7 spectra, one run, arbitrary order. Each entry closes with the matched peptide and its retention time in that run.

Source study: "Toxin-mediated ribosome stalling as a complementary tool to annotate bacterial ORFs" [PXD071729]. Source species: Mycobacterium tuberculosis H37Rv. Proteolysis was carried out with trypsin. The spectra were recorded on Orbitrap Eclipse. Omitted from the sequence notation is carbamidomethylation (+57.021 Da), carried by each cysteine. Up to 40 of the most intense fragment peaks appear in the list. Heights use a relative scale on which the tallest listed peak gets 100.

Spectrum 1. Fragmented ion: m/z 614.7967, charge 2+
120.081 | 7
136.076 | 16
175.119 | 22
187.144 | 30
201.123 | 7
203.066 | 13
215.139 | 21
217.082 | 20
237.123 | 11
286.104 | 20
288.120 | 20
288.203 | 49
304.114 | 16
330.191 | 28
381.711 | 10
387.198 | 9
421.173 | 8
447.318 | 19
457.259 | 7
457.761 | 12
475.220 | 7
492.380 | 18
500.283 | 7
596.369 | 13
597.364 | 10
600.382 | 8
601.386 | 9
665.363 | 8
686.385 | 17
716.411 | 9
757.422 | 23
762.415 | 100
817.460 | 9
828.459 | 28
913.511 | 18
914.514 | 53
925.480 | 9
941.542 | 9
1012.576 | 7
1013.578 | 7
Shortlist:
* SDTYPYVDIR (near certain, 99%)
Labelled peaks:
| m/z | ion |
|---|---|
| 136.08 | Y immonium |
| 175.12 | y1 |
| 203.07 | b2 |
| 286.10 | b3-H2O |
| 288.20 | y2 |
| 304.11 | b3 |
| 381.71 | y6++ |
| 475.22 | int. PYVD |
| 665.36 | y5 |
| 762.42 | y6 |
| 925.48 | y7 |
Further peaks fit a co-eluting peptide: SEALAASVLPDR [z=2] - b2 217.08, b3 288.12, y3 387.20, y4 500.28, y6 686.39, y7 757.42, y8 828.46, y9 941.54, y10 1012.58
RT (min): 69.5

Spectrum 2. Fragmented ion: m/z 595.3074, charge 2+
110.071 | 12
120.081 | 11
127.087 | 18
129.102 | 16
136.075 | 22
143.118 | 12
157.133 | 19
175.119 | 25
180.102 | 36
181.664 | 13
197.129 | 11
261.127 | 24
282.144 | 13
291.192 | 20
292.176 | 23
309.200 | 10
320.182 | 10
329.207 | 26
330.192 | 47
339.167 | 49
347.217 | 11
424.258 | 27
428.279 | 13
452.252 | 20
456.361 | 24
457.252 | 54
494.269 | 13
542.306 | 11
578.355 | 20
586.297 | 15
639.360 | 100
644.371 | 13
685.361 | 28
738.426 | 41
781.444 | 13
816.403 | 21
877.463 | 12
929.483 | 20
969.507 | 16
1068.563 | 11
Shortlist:
* LM[Oxidation]LMVEPGAGR (near certain, 99%)
Labelled peaks:
| m/z | ion |
|---|---|
| 175.12 | y1 |
| 197.13 | b2-CH4SO |
| 261.13 | b2 |
| 457.25 | y5 |
| 586.30 | y6 |
| 685.36 | y7 |
| 816.40 | y8 |
| 929.48 | y9 |
RT (min): 73.6

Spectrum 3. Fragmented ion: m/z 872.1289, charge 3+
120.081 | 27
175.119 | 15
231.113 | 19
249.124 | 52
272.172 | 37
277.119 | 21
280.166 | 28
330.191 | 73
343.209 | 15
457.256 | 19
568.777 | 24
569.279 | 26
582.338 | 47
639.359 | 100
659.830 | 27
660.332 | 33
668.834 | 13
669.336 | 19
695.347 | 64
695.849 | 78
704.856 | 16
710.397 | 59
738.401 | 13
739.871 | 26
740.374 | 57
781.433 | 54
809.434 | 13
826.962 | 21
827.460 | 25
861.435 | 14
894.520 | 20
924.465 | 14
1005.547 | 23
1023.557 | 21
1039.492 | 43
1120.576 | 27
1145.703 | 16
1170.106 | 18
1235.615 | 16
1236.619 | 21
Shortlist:
* HGLALM[Oxidation]VADDPVTAALELAAGPAAAPR (near certain, 99%)
Labelled peaks:
| m/z | ion |
|---|---|
| 175.12 | y1 |
| 272.17 | y2 |
| 343.21 | y3 |
| 568.78 | b11++ |
| 569.28 | b11++ 13C |
| 582.34 | y6 |
| 639.36 | y7 |
| 659.83 | b13-H2O++ |
| 660.33 | b13-H2O++ 13C |
| 668.83 | b13++ |
| 669.34 | b13++ 13C |
| 695.35 | b14-H2O++ |
| 695.85 | b14-H2O++ 13C |
| 710.40 | y8 |
| 738.40 | b7 |
| 739.87 | b15++ |
| 781.43 | y9 |
| 809.43 | b8 |
| 894.52 | y10 |
| 924.47 | b9 |
| 1005.55 | y11-H2O |
| 1023.56 | y11 |
| 1039.49 | b10 |
| 1235.62 | b12 |
| 1236.62 | b12 13C |
RT (min): 115.5

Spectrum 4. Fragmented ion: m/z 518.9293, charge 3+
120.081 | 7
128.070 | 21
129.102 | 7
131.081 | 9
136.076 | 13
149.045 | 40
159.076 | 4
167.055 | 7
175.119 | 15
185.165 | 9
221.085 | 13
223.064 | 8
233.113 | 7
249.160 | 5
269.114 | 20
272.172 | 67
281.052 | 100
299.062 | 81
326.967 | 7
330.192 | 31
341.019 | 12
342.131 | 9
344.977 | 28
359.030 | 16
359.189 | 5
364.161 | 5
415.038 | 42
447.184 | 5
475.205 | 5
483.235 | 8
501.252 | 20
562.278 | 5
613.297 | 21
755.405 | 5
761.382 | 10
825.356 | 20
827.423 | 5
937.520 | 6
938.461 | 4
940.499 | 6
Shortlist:
* SASSNPALTLPEDPR (near certain, 99%)
Labelled peaks:
| m/z | ion |
|---|---|
| 131.08 | a2 |
| 159.08 | b2 |
| 175.12 | y1 |
| 272.17 | y2 |
| 447.18 | b5 |
| 613.30 | y5 |
| 827.42 | y7 |
RT (min): 66.6

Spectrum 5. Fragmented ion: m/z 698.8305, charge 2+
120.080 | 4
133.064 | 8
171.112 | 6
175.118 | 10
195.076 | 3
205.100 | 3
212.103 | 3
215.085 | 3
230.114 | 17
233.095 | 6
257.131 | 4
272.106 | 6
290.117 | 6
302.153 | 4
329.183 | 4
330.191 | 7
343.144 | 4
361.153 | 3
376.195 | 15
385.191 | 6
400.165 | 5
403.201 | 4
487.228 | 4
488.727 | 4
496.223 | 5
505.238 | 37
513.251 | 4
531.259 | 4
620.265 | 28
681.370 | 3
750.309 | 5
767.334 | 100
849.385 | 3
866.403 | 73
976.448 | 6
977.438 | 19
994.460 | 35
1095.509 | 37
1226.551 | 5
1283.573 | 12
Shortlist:
* LGMTQVFDESNR (near certain, 99%)
Labelled peaks:
| m/z | ion |
|---|---|
| 120.08 | F immonium |
| 171.11 | b2 |
| 175.12 | y1 |
| 205.10 | int. MT-CO |
| 212.10 | int. TQ-H2O |
| 215.09 | int. MT-H2O |
| 230.11 | int. TQ |
| 233.10 | int. MT |
| 272.11 | int. GMT-H2O |
| 290.12 | int. GMT |
| 302.15 | b3 |
| 329.18 | int. TQV |
| 343.14 | int. MTQ-H2O |
| 361.15 | int. MTQ |
| 376.20 | y3 |
| 385.19 | b4-H2O |
| 403.20 | b4 |
| 487.23 | y4-H2O |
| 488.73 | y8-H2O++ |
| 505.24 | y4 |
| 513.25 | b5-H2O |
| 531.26 | b5 |
| 620.27 | y5 |
| 750.31 | y6-NH3 |
| 767.33 | y6 |
| 866.40 | y7 |
| 976.45 | y8-H2O |
| 977.44 | y8-NH3 |
| 994.46 | y8 |
| 1095.51 | y9 |
| 1226.55 | y10 |
| 1283.57 | y11 |
RT (min): 74.6

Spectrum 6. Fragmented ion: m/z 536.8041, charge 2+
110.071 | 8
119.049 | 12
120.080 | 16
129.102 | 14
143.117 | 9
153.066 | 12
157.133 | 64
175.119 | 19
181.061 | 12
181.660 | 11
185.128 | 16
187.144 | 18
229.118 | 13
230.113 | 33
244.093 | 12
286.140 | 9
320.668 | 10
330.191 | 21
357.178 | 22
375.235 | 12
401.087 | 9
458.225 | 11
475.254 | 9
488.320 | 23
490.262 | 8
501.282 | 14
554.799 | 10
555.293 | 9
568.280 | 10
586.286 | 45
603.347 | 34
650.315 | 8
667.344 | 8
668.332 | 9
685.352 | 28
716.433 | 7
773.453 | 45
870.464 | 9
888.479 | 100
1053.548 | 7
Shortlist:
* ALDGLDLTVR (near certain, 99%)
Labelled peaks:
| m/z | ion |
|---|---|
| 157.13 | a2 |
| 175.12 | y1 |
| 185.13 | b2 |
| 229.12 | int. LD |
| 286.14 | int. LDG |
| 357.18 | b4 |
| 375.24 | y3 |
| 488.32 | y4 |
| 501.28 | y9++ |
| 603.35 | y5 |
| 716.43 | y6 |
| 773.45 | y7 |
| 870.46 | y8-H2O |
| 888.48 | y8 |
RT (min): 82.4

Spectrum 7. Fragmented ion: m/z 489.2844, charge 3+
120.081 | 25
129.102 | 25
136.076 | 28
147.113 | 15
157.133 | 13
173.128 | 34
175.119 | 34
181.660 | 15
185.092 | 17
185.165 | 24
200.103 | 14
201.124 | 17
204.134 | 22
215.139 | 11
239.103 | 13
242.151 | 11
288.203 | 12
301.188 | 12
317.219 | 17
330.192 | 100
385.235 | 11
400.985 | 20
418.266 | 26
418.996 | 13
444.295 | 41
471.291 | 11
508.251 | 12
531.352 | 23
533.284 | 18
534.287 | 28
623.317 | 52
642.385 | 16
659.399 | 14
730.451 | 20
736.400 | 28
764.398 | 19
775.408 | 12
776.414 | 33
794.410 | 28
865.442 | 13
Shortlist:
* KNEPPGIAQITLGK (near certain, 99%)
Labelled peaks:
| m/z | ion |
|---|---|
| 129.10 | y1-H2O |
| 147.11 | y1 |
| 201.12 | y4-NH3++ |
| 204.13 | y2 |
| 242.15 | int. GIA |
| 317.22 | y3 |
| 418.27 | y4 |
| 531.35 | y5 |
| 623.32 | b6 |
| 642.39 | y6-NH3 |
| 730.45 | y7 |
| 736.40 | b7 |
RT (min): 70.0